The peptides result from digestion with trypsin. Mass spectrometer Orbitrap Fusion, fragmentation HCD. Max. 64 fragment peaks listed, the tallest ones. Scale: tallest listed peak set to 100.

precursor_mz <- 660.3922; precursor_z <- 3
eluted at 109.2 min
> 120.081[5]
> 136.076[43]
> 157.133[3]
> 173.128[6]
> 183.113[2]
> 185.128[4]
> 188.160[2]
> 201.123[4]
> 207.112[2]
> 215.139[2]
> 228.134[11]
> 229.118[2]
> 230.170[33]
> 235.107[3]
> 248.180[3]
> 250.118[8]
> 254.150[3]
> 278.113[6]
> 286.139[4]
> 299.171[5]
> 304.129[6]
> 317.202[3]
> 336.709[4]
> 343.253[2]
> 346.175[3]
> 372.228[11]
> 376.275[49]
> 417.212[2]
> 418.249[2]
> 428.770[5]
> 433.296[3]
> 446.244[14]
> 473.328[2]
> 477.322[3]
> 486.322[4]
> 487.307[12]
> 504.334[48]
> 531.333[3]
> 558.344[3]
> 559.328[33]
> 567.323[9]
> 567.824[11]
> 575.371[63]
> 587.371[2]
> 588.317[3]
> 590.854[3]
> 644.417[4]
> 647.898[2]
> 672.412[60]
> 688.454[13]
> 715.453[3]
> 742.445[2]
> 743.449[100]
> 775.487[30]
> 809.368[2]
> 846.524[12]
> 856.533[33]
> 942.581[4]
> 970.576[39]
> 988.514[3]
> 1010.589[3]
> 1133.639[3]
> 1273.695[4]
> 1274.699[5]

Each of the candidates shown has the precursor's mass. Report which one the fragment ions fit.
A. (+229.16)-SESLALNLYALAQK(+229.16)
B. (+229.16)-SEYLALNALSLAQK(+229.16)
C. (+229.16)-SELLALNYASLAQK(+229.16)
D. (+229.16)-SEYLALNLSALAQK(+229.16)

Candidate C: (+229.16)-SELLALNYASLAQK(+229.16).

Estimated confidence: 99%
Peak identities: b5 (743.449), y3 (575.371), b4 (672.412), y1 (376.275), y2 (504.334), Imm-Y (136.076), b7 (970.576), b3 (559.328), b6 (856.533), tag ion (230.170), y5 (775.487), b2 (446.244), y4 (688.454), y6 (846.524), y2-NH3 (487.307), LN internal (228.134), NY-CO internal (250.118), SL-CO internal (173.128), NY internal (278.113), b10-H2O isotope (1274.699), ALN internal (299.171), a7 (942.581), SL internal (201.123), y2-H2O (486.322), LA internal (185.128), b10-H2O (1273.695), a4 (644.417), a3 (531.333), y3-NH3 (558.344), LA-CO internal (157.133), b1 (317.202), b8 (1133.639), a5 (715.453), YA internal (235.107), a2 (418.249), YA-CO internal (207.112), SL-H2O internal (183.113)